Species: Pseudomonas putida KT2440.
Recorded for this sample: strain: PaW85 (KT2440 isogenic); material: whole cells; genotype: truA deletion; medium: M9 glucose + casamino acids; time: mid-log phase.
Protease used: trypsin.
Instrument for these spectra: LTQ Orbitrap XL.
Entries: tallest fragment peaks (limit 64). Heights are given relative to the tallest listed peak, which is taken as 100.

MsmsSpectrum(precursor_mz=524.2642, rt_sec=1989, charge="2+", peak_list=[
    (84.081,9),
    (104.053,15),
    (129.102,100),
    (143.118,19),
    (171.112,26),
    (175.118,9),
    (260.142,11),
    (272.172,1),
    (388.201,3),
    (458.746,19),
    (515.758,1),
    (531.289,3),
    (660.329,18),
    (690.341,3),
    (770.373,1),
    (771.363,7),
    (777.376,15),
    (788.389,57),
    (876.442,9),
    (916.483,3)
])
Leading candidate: MKQENLER - 99%
Modified residues: none | Elemental formula: C42H74N14O15S | Calculated monoisotopic mass: 1046.5179 Da | Error: -3.8 ppm | Share of listed intensity explained: 47% | Backbone bonds with an ion: 5 of 7 | Source protein: Cell division coordinator CpoB (cpoB, P0A130) | Neutral mass: 1046.514 Da | Order not shown by the fragments: N5-E7
Assigned peaks: y6 = 788.389 | y7^2 = 458.746 | y5 = 660.329 | imm M = 104.053 | b2 = 260.142 | y1 = 175.118 | imm K-NH3 = 84.081 | y6-NH3 = 771.363 | y7 = 916.483 | b3 = 388.201 | y4 = 531.289 | y6-H2O = 770.373